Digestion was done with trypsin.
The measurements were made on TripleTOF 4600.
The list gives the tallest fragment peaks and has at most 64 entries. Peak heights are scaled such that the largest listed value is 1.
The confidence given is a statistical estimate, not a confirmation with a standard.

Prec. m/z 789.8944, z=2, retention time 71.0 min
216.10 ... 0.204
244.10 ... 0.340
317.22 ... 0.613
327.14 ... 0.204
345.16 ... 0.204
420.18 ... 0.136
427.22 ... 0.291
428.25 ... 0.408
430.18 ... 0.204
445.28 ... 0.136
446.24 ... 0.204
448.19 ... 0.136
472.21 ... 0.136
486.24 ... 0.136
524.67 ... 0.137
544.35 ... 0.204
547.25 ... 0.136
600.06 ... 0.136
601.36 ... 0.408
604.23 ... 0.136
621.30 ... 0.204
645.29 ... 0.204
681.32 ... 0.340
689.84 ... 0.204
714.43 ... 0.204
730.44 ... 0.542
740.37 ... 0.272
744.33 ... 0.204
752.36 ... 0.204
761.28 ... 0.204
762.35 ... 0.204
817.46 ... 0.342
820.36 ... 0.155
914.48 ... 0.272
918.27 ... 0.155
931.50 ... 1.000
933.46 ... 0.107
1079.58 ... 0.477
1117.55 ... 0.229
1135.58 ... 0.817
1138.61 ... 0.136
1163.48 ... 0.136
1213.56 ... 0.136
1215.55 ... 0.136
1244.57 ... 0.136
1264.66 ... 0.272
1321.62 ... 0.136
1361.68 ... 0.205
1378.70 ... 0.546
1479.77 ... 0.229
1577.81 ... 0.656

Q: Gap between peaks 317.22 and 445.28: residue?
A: A residue mass of 128.06, that of glutamine (Q), matches the observed gap of 128.06.

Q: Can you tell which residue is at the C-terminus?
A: Lysine (K).

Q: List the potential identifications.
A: VTGGEGFNSEGVQGLK 99%

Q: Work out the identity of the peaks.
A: 317.22 y3; 445.28 y4; 544.35 y5; 601.36 y6; 817.46 y8; 931.50 y9; 1135.58 y11; 1321.62 y13; 689.84 y14++; 740.37 y15++; 762.35 b8; 428.25 y4-NH3; 914.48 y9-NH3; 1117.55 y11-H2O; 681.32 y14-NH3++; 744.33 b8-H2O; 1244.57 b13-H2O; 244.10 internal GGE; 448.19 internal EGFN

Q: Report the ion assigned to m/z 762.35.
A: The peak at m/z 762.35 is b8: the first 8 residues (VTGGEGFN), charge 1+.

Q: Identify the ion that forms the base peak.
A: Assignment for m/z 931.50: y9, i.e. the last 9 residues (NSEGVQGLK), charge 1+.